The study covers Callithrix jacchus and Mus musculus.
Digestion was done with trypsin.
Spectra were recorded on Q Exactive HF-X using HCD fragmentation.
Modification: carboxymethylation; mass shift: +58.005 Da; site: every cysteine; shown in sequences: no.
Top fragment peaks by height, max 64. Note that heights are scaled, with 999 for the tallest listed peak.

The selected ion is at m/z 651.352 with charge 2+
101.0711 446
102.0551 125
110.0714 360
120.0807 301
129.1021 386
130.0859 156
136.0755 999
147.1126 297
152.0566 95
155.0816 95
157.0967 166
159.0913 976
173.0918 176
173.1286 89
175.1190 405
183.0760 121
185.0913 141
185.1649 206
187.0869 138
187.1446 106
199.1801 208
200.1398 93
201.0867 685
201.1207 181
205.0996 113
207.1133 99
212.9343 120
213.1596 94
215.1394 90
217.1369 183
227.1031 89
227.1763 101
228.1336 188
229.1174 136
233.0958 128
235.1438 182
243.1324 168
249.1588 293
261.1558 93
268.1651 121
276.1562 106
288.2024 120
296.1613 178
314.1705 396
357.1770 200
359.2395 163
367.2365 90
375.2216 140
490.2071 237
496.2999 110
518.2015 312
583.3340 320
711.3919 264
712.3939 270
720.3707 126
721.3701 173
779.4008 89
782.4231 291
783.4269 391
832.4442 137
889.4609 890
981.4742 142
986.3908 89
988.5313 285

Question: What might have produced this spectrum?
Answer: {"EALVGGEASLVEK": "99%"}

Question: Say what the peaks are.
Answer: 889.4609 -> y9; 201.0867 -> b2; 314.1705 -> b3; 129.1021 -> y1-18; 147.1126 -> y1; 988.5313 -> y10; 296.1613 -> b3-18; 173.0918 -> a2; 130.0859 -> y1-17; 375.2216 -> y3; 832.4442 -> y8; 102.0551 -> a1; 183.0760 -> b2-18; 276.1562 -> y2

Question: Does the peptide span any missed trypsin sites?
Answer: Zero missed sites.

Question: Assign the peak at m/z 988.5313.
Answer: What appears at m/z 988.5313 is y10, namely the last 10 residues (VGGEASLVEK), charge 1+.